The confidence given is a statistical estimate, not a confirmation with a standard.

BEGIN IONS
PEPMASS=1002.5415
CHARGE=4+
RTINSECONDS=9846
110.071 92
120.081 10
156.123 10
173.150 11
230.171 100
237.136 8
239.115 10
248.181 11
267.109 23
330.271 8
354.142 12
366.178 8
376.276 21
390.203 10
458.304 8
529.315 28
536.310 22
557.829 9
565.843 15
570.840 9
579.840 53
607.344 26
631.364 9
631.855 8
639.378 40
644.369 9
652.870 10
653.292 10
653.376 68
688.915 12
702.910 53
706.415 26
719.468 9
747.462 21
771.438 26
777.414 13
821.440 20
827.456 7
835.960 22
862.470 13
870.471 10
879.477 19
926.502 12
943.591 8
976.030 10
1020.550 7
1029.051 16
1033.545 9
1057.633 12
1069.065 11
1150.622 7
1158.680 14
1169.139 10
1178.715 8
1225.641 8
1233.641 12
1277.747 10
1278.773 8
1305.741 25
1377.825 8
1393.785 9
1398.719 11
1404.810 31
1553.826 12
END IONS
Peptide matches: {"(tmt)-C(cam)K(tmt)PVNTFVHESLADVQAVC(cam)SQK(tmt)N(deam)VAC(cam)K(tmt)": "98%"}
Elemental formula: C162[13C]16H292N42[15N]4O51S3
Calculated monoisotopic mass: 4006.1250 Da
Mass error: +3.0 ppm
Share of listed intensity explained: 81%
Bonds covered: 22 of 26
Source protein: Ribonuclease pancreatic (RNASE1, P61823)
Species: Bos taurus
Measured neutral mass: 4006.137 Da
Residues the ladder does not order: P3-V4, A17-V18, S20-K22
Peak labels: 110.071 [imm(H)] | 120.081 [imm(F)] | 230.171 [tag ion] | 237.136 [VH internal] | 239.115 [HE-CO internal] | 267.109 [HE internal] | 354.142 [HES internal] | 366.178 [VHE internal] | 376.276 [y1] | 390.203 [b1] | 529.315 [b5++] | 536.310 [y2] | 570.840 [b6-H2O++] | 579.840 [b6++] | 607.344 [y3] | 644.369 [b7-H2O++] | 653.376 [b7++] | 702.910 [b8++] | 706.415 [y4] | 719.468 [a2] | 747.462 [b2] | 771.438 [b9++] | 777.414 [y9++] | 821.440 [y5] | 827.456 [b10-NH3++] | 835.960 [b10++] | 862.470 [y11++] | 870.471 [b11-H2O++] | 879.477 [b11++] | 926.502 [y12++] | 943.591 [b4] | 976.030 [y13++] | 1020.550 [b14-NH3++] | 1029.051 [b14++] | 1033.545 [y14++] | 1057.633 [b5] | 1069.065 [y15++] | 1158.680 [b6] | 1233.641 [y18++] | 1277.747 [a7] | 1305.741 [b7] | 1393.785 [y8] | 1404.810 [b8] | 1553.826 [y9]

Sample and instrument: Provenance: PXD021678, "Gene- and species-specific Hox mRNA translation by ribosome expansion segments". The sample was obtained from Mus musculus. Experimental condition: strain: C3H/10T1/2; material: cell lysate; extract: 4xS1m aptamer RNA pulldown, RNase A eluate. For digestion, trypsin was used. Spectra were recorded on LTQ Orbitrap Elite using HCD fragmentation.